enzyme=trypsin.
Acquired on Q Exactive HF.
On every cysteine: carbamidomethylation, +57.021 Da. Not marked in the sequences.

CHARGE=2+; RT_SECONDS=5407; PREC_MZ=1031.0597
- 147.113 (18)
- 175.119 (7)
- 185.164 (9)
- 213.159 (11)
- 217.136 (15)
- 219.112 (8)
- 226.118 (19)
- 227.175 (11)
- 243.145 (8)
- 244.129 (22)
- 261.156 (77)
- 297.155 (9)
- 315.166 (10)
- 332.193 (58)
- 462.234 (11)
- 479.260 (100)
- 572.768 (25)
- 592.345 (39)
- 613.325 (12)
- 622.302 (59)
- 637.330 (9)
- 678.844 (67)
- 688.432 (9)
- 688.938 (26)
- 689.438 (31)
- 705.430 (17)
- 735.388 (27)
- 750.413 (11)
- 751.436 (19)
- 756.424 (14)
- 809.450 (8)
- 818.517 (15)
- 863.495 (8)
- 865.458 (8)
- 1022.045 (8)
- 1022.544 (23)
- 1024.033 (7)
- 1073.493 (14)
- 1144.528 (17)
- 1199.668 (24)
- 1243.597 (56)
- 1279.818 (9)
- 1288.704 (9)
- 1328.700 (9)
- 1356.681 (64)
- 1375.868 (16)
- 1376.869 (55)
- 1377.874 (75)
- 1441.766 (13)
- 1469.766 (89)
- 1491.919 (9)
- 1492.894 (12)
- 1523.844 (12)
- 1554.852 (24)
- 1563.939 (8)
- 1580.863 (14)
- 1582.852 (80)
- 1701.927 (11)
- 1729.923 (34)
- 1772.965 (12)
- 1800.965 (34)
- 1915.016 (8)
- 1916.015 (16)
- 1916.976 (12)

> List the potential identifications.
#1 MLAEDELRDAVLLIFANK, 0.99

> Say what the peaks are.
147.11 y1, 185.16 int. VL-CO, 213.16 int. VL, 217.14 a2, 219.11 int. FA, 227.18 int. LL, 243.15 y2-H2O, 244.13 y2-NH3, 261.16 y2, 315.17 y3-NH3, 332.19 y3, 462.23 y4-NH3, 479.26 y4, 572.77 b10²⁺, 592.35 y5, 622.30 b11²⁺, 678.84 b12²⁺, 705.43 y6, 735.39 b13²⁺, 751.44 y13²⁺, 818.52 y7, 865.46 b15²⁺, 1022.05 parent-H2O²⁺, 1022.54 parent-NH3²⁺, 1073.49 b9, 1144.53 b10, 1243.60 b11, 1356.68 b12, 1441.77 a13, 1469.77 b13, 1554.85 a14, 1582.85 b14, 1701.93 a15, 1729.92 b15, 1772.97 a16, 1800.97 b16

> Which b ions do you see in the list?
b9, b10, b11, b12, b13, b14, b15 and b16.

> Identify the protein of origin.
ADP-ribosylation factor (100115356, A0A7M7G1R8), residues 110 to 127.